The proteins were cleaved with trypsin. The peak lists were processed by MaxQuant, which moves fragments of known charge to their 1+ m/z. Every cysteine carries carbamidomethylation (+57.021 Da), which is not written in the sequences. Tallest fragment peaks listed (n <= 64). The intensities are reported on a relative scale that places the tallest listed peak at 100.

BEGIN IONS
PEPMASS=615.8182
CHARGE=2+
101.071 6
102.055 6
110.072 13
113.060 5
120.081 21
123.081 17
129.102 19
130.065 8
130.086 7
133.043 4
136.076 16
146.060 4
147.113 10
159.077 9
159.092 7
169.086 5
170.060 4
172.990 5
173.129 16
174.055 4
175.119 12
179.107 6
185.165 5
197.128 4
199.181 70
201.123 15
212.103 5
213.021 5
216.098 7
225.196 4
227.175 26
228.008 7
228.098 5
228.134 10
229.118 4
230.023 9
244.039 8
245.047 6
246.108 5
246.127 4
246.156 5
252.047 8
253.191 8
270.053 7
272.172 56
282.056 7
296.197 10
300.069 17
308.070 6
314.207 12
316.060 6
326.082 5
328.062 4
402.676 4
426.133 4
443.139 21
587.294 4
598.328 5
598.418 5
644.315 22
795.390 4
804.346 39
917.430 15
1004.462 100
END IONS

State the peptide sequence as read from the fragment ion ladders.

Precursor: m/z 615.8182; charge: 2+; neutral mass: 1229.622 Da.

y ions, from the C-terminus, starting at water plus a proton (19.018):
y1 175.119: +156.101 = R
y2 272.172: +97.053 = P
y4 587.294: +315.122 = a gap, perhaps E + W
y5 644.315: +57.021 = G
y6 804.346: +160.031 = C(+57.02)
y7 917.430: +113.084 = L/I
y8 1004.462: +87.032 = S
Last y ion to MH+: 226.17 = a gap consistent with L/I + L/I

From a start of one proton (1.007), the b ions read from the N-terminal end:
b2 227.175: +226.168 = a gap consistent with L/I + L/I
b3 314.207: +87.032 = S

What the steps support is <226.168>SLCG<315.122>PR; they leave the rest open. Each L may be isoleucine.

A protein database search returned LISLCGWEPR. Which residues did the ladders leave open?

Gap 226.168 -> LI (226.168)
Gap 315.122 -> WE (315.122)
The peptide's calculated mass is 1229.623 Da.

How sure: almost certain
Fragment assignments: 102.055: E immonium; 133.043: C(cam) immonium; 159.092: W immonium; 173.129: IS-CO internal; 175.119: y1; 199.181: a2; 201.123: IS internal; 227.175: b2; 272.172: y2; 296.197: b3-H2O; 314.207: b3; 402.676: y6(2+); 587.294: y4; 644.315: y5; 804.346: y6; 917.430: y7; 1004.462: y8